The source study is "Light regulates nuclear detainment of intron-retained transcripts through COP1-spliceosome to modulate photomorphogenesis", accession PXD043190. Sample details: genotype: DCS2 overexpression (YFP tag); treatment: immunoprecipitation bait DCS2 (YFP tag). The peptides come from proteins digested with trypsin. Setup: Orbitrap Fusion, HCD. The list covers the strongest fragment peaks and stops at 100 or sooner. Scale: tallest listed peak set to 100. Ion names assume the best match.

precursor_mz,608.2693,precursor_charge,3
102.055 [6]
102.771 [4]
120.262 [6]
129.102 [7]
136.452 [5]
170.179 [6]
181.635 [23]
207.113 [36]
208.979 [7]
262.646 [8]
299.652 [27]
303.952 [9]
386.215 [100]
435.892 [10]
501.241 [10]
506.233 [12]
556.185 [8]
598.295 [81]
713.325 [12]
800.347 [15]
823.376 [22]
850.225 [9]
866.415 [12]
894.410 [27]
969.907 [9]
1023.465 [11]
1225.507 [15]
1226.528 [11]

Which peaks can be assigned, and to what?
{"386.215": "y3 +PNR", "501.241": "y4 +D", "598.295": "y5 +P", "299.652": "y5 2+", "713.325": "y6 +D", "800.347": "y7 +S", "506.233": "b4", "823.376": "b7 +PGY", "894.410": "b8 +A", "1023.465": "b9 +E", "1225.507": "b11 +SD", "207.113": "a2", "866.415": "a8", "102.055": "imm E"}

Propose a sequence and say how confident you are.
- SFDRPGYAESDPDPNR, confident

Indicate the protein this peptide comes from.
At2g36290 (At2g36290, Q84VY8), residues 141 to 156 (shared; other genes: 2).

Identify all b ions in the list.
b4, b7, b8, b9 and b11.

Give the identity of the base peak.
m/z 386.215: y3, the last 3 residues (PNR), charge 1+.

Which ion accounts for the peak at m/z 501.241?
m/z 501.241 is labelled y4, which refers to the last 4 residues (DPNR), charge 1+.